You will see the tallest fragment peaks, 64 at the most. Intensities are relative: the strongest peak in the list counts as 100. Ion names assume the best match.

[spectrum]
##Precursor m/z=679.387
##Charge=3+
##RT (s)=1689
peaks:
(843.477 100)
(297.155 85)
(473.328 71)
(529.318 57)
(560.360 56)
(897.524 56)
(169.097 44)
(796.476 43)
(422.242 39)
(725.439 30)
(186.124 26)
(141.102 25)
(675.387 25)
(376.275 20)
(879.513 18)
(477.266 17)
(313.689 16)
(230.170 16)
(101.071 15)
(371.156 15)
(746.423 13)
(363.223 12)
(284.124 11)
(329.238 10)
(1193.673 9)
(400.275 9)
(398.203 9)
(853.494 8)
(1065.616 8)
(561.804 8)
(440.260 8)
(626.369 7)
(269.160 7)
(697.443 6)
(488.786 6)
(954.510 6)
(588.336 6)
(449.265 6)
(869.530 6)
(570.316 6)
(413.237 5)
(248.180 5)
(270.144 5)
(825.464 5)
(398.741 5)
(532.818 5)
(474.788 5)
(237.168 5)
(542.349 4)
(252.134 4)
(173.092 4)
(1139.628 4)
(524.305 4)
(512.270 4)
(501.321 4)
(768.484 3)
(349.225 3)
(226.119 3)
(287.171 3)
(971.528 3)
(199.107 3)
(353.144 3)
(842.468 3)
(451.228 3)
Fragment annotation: 376.275 y1; 473.328 y2; 237.168 y2++; 560.360 y3; 675.387 y4; 746.423 y5; 843.477 y6; 422.242 y6++; 971.528 y7; 1139.628 y9; 570.316 y9++; 329.238 b1; 400.275 b2; 529.318 b3; 626.369 b4; 725.439 b5; 796.476 b6; 897.524 b7; 1065.616 b9; 1193.673 b10; 542.349 y3-H2O; 825.464 y6-H2O; 413.237 y6-H2O++; 954.510 y7-NH3; 477.266 y7-H2O++; 561.804 y9-NH3++; 879.513 b7-H2O; 501.321 a3; 697.443 a5; 768.484 a6; 869.530 a7; 141.102 internal-PA-CO; 169.097 internal-PA; 173.092 internal-AT; 199.107 internal-TP; 226.119 internal-QP; 252.134 internal-ATP-H2O; 270.144 internal-ATP; 284.124 internal-PAD; 297.155 internal-PAQ; 371.156 internal-PADS; 398.203 internal-TPAQ; 101.071 imm. Q; 230.170 tag ion
Rank 1: [TMT6plex]-VAEPVATPAQPADSPK[TMT6plex]
Match confidence: 99%
Alternative assignments: none
Theoretical neutral mass: 2035.1356 Da; Share of listed intensity explained: 87%; Protein's organism: Oceanidesulfovibrio marinus; Neutral mass: 2035.139 Da; Order not shown by the fragments: P8-A9

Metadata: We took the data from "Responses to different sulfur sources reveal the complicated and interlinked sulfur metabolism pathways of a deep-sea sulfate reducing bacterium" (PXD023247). The sample was taken from Oceanidesulfovibrio marinus. The sample: run type: fraction series; strain: CS1; material: cells. Protease for the digest: trypsin. Spectra were acquired by HCD fragmentation; the instrument was Q Exactive Plus.